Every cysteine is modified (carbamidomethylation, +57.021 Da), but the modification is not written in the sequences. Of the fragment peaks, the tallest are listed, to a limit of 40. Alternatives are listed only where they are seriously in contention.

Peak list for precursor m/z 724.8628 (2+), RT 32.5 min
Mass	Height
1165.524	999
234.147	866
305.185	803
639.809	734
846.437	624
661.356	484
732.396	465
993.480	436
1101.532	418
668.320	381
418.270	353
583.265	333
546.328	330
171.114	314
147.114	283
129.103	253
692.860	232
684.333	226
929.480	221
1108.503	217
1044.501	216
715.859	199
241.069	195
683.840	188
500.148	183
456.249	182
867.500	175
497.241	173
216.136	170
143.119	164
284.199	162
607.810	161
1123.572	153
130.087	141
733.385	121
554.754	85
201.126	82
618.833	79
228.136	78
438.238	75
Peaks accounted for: 147.114 y1, 234.147 y2, 305.185 y3, 418.270 y4, 546.328 y5, 661.356 y6, 732.396 y7, 846.437 y8, 993.480 y9, 497.241 y9++, 1108.503 y10, 554.754 y10++, 1165.524 y11, 583.265 y11++, 639.809 y12++, 668.320 y13++, 171.114 b2, 284.199 b3, 456.249 b5, 129.103 y1-H2O, 130.087 y1-NH3, 216.136 y2-H2O, 929.480 y9-CH4SO, 1044.501 y10-CH4SO, 1101.532 y11-CH4SO, 607.810 y12-CH4SO++, 438.238 b5-H2O, 143.119 a2, 692.860 p-CH4SO++, 715.859 p-H2O++, 228.136 int. GLG
Call: LGLGDM[+15.9949]NADQLASK [confident, 99%]
Modifications: oxidation on M6; Formula: C59H101N17O23S; Calculated mass: 1447.6977 Da; Bonds covered: 13 of 13; Source protein: ATPase GET3 (GET3, O43681); Position in protein: 208-221; Neutral mass: 1447.711 Da; Stretches of unproven order: none

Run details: Species of origin: Homo sapiens. These are HCD spectra.